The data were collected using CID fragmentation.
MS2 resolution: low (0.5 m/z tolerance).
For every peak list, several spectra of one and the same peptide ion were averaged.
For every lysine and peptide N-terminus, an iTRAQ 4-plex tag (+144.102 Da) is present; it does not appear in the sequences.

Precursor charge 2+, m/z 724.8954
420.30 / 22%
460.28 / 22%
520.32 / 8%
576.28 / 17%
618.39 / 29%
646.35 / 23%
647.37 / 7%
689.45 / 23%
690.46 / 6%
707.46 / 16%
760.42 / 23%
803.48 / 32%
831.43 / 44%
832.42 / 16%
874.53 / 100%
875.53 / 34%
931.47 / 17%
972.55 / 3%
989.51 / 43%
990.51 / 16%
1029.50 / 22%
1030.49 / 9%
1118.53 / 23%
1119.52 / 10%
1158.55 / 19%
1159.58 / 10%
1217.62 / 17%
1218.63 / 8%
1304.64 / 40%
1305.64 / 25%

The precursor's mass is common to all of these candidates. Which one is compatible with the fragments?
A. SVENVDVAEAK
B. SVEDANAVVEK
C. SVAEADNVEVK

B

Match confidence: very strong, 99%
Identified fragments: y2 at 420.30, b3 at 460.28, y4 at 618.39, b5 at 646.35, b5 M+1 at 647.37, y5 at 689.45, y5 M+1 at 690.46, b6 at 760.42, y6 at 803.48, b7 at 831.43, b7 M+1 at 832.42, y7 at 874.53, y7 M+1 at 875.53, y8-NH3 at 972.55, y8 at 989.51, y8 M+1 at 990.51, b9 at 1029.50, b9 M+1 at 1030.49, y9 at 1118.53, y9 M+1 at 1119.52, b10 at 1158.55, b10 M+1 at 1159.58, y10 at 1217.62, y10 M+1 at 1218.63